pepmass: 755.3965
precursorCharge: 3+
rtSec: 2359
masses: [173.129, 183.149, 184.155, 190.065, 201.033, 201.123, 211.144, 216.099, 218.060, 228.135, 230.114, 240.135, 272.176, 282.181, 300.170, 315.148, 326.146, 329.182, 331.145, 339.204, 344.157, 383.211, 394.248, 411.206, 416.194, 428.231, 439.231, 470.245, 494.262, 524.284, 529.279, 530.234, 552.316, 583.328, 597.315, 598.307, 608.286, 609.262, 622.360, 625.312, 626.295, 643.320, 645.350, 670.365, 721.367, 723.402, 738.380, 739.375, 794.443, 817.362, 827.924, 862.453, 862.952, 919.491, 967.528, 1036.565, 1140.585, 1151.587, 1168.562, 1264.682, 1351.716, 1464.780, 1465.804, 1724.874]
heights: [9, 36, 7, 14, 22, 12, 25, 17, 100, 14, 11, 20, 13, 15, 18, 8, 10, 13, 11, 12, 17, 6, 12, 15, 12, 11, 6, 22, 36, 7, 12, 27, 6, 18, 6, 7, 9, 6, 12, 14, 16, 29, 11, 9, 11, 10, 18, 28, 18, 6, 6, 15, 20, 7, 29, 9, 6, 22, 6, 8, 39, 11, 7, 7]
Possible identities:
1. GC[Carbamidomethyl]IPLAGMISIDELATKPSYK | 0.99
Modified residues: carbamidomethylation on C2 | Monoisotopic mass: 2263.1592 Da | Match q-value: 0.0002 | Stretches of unproven order: G1-C2, P4-L5, A6-I9, E13-L14, P18-K21
Fragment matches:
m/z 190.065: a2
m/z 218.060: b2
m/z 282.181: internal-PLA
m/z 331.145: b3
m/z 339.204: internal-PLAG
m/z 470.245: internal-PLAGM
m/z 494.262: y4
m/z 583.328: internal-PLAGMI
m/z 622.360: y5
m/z 645.350: y18+++
m/z 723.402: y6
m/z 794.443: y7
m/z 862.453: y16++
m/z 862.952: y16++ iso1
m/z 967.528: y18++
m/z 1036.565: y9
m/z 1151.587: y10
m/z 1264.682: y11
m/z 1351.716: y12

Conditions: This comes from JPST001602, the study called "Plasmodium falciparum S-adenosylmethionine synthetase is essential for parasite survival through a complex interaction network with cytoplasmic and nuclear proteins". Biotin labelling (50 µM); streptavidin bead enrichment; SP3 tryptic digestion; nanoLC on HSS-T3 C18 with a 40-min gradient; Orbitrap Exploris 480 positive-mode DDA Top10; label-free quantification in MaxQuant; three technical replicates. Sample conditions: organism: Plasmodium falciparum; strain: NF54; extract: streptavidin pull-down of biotinylated proteins; method: nanoLC-MS/MS Orbitrap Exploris 480 DDA positive mode. Enzyme used for proteolysis: trypsin. Frag. method: HCD.